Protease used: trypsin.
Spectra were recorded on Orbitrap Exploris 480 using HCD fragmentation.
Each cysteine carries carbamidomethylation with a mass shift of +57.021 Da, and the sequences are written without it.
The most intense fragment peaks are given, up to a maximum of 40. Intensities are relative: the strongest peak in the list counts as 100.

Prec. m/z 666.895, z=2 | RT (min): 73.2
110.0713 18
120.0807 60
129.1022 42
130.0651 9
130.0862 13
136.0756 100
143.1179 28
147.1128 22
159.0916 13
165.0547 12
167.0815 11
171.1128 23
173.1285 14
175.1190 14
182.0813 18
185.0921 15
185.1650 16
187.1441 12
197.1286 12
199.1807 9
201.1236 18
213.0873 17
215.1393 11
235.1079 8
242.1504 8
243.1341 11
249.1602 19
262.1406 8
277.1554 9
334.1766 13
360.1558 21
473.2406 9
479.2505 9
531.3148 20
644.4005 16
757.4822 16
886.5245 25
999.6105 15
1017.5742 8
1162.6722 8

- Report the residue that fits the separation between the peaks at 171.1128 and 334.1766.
  The gap equals 163.0638 and corresponds to tyrosine (Y), which has a residue mass of 163.0633.

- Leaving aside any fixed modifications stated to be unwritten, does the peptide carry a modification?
  No, none to report.

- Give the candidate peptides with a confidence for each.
  VAYLEIIGLVDK
Estimated confidence: confident, 99%

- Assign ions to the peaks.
  y1-H2O 129.1022
y1-NH3 130.0862
immonium Y 136.0756
a2 143.1179
y1 147.1128
b2 171.1128
int LE-CO 215.1393
int AY 235.1079
int LE 243.1341
int YL-CO 249.1602
y2 262.1406
int YL 277.1554
b3 334.1766
y5 531.3148
y6 644.4005
y7 757.4822
y8 886.5245
y9 999.6105
y10 1162.6722

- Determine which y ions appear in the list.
  y1, y2, y5, y6, y7, y8, y9 and y10.

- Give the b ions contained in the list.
  b2 and b3.

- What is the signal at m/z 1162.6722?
  For m/z 1162.6722, the assignment is y10: the last 10 residues (YLEIIGLVDK), charge 1+.